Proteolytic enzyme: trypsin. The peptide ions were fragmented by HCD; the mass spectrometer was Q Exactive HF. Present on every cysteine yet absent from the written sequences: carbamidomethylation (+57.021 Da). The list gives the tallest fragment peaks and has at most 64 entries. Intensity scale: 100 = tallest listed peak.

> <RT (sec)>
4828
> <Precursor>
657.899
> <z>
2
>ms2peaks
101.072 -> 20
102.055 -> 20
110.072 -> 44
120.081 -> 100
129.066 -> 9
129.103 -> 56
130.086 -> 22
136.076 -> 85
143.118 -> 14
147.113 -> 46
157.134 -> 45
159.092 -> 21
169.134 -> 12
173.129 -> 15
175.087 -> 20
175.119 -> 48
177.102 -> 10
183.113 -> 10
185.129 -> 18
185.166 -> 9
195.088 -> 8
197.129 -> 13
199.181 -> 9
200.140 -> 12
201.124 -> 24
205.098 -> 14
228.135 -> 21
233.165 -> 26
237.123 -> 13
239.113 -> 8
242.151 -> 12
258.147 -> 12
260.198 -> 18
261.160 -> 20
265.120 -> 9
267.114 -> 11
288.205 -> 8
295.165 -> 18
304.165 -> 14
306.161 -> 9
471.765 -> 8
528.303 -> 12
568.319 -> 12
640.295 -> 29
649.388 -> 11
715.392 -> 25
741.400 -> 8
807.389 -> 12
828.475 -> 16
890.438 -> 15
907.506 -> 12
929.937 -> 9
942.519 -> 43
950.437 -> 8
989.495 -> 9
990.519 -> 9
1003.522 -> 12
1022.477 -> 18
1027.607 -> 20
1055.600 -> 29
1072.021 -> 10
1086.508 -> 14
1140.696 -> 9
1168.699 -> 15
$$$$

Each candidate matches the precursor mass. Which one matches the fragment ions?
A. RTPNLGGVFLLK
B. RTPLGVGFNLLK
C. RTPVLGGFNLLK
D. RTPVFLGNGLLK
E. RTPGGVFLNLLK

Best fit: E

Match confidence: confident
Fragment ions: 120.081 [imm. F]; 129.103 [y1-H2O]; 130.086 [y1-NH3]; 147.113 [y1]; 260.198 [y2]; 304.165 [int GVF]; 471.765 [b9++]; 528.303 [b10++]; 568.319 [b6]; 649.388 [precursor-NH3++]; 715.392 [b7]; 828.475 [b8]; 942.519 [b9]; 1027.607 [a10]; 1055.600 [b10]; 1140.696 [y11-H2O]; 1168.699 [b11]